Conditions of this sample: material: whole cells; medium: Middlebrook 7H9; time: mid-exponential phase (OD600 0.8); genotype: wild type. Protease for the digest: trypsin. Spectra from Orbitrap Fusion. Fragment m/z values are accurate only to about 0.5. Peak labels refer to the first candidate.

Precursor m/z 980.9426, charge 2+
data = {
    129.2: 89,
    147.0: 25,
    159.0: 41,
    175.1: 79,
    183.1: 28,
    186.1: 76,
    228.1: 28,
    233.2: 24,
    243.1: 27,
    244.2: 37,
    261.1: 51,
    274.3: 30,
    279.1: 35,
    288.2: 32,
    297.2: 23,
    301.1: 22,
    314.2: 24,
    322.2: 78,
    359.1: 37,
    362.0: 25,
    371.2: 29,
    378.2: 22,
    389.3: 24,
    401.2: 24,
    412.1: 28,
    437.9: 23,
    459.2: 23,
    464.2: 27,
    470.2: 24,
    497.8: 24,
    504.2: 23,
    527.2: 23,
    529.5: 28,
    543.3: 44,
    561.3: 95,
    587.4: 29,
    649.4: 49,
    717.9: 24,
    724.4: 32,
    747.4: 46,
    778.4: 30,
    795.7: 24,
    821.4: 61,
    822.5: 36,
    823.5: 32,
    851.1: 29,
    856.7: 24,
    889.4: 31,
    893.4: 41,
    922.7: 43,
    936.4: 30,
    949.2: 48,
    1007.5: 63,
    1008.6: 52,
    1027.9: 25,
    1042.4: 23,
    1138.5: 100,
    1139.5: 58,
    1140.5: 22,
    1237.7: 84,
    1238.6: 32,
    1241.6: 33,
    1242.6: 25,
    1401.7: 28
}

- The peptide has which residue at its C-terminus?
  Residue: arginine (R).

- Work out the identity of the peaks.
  175.1 [y1 +R], 322.2 [y2 +F], 649.4 [y5 +VVE], 821.4 [y7 +GD], 1007.5 [y9 +AD], 1138.5 [y10 +M], 1237.7 [y11 +V], 851.1 [y15^2+], 261.1 [b2 +ME], 561.3 [b5 +GKD], 724.4 [b6 +Y], 1140.5 [b10], 243.1 [b2-18], 301.1 [b3-17], 543.3 [b5-18], 233.2 [a2], 504.2 [y9^2+ or b9-18^2+], 936.4 [y8 or b8-18], 822.5 [y7 M+1], 1139.5 [y10 M+1], 1238.6 [y11 M+1]

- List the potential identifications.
  MEGKDYVMADGDVVEFR
Conf.: 99%

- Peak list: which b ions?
  b2, b5, b6 and b10.

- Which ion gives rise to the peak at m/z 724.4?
  m/z 724.4 is identified as b6, representing the first 6 residues (MEGKDY), charge 1+.